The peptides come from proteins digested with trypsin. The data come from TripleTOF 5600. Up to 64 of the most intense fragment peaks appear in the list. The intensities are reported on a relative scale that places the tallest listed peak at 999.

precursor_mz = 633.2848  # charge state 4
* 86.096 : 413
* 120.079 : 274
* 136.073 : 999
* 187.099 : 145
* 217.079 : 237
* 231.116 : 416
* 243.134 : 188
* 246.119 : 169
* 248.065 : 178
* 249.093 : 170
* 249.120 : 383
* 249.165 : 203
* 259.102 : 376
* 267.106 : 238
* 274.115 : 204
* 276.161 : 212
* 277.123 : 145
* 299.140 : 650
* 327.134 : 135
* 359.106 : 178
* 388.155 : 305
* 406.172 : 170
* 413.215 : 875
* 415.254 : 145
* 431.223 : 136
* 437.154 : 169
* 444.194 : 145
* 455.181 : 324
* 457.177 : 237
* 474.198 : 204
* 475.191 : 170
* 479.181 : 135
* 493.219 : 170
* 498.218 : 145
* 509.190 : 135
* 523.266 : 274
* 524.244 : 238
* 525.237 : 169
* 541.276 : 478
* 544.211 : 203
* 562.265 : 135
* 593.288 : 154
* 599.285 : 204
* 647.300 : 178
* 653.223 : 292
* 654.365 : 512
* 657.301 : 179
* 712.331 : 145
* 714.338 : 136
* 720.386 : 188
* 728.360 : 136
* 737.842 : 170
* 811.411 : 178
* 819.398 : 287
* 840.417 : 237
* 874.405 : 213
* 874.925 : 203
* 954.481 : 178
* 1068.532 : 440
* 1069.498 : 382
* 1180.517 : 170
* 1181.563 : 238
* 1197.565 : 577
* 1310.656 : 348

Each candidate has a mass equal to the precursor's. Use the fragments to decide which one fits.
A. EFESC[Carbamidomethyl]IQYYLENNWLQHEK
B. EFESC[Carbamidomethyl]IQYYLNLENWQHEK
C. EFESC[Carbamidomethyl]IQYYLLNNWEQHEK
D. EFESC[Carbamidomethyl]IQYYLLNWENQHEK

The answer is A. b and y ions that find a matching peak: 11 for A, 8 for B, 8 for C and 8 for D.

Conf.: very high
What each peak is: 86.096 = L/I immonium, 120.079 = F immonium, 136.073 = Y immonium, 243.134 = LE internal, 249.120 = a2, 276.161 = y2, 277.123 = b2, 299.140 = YY-28 internal, 327.134 = YY internal, 388.155 = b3-18, 413.215 = y3, 475.191 = b4-18, 523.266 = y4-18, 524.244 = y4-17, 541.276 = y4, 599.285 = y9^2, 653.223 = b5, 654.365 = y5, 728.360 = y11-18^2, 874.405 = y13-17^2, 954.481 = y7, 1068.532 = y8, 1180.517 = y9-17, 1197.565 = y9, 1310.656 = y10